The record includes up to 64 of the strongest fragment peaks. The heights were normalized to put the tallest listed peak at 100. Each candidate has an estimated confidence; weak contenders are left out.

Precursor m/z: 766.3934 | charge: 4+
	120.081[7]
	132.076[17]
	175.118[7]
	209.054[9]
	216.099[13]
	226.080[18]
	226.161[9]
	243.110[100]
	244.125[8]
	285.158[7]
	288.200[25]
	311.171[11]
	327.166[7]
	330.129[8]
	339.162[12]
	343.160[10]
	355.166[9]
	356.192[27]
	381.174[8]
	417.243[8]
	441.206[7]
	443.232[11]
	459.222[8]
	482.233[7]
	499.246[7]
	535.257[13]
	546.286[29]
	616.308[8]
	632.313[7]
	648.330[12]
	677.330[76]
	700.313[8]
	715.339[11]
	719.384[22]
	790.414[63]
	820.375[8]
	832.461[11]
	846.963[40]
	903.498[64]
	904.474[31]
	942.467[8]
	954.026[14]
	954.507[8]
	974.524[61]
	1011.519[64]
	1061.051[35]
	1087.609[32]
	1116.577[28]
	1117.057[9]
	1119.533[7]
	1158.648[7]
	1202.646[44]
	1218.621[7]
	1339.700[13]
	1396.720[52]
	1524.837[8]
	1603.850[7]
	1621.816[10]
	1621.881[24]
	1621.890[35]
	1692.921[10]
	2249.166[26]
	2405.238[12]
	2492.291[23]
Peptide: NQISQSGVQVDVDAPKGHDLALIMEEIR
Posterior probability: 0.99
Chemical formula: C130H216N38O45S
Calculated monoisotopic mass: 3061.5502 Da
Error: -1.9 ppm
Precursor neutral mass: 3061.544 Da
Matched peaks:
y1 175.12
int. SQ 216.10
b2-NH3 226.08
b2 243.11
int. GVQ 285.16
y2 288.20
int. DVD 330.13
y5(2+) 339.16
int. QVD 343.16
b3 356.19
y3 417.24
b4 443.23
y4 546.29
y5 677.33
b7 715.34
y6 790.41
y15(2+) 846.96
y7 903.50
y16(2+) 904.47
b9 942.47
y8 974.52
y18(2+) 1011.52
y19(2+) 1061.05
y9 1087.61
y20-NH3(2+) 1116.58
y10 1202.65
y11 1339.70
y12 1396.72
y13 1524.84
y14-H2O 1603.85
y14 1621.88
y15 1692.92
y20 2249.17
y22 2405.24
y23 2492.29

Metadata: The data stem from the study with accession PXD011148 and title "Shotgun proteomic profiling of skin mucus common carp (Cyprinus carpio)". The sample is from Cyprinus carpio. The sample: material: skin mucus; treatment: Ichthyophthirius multifiliis exposure by cohabitation; time: 9 days post-exposure; group: exposed 9 days. Protease used: trypsin. For these measurements the instrument was TripleTOF 5600.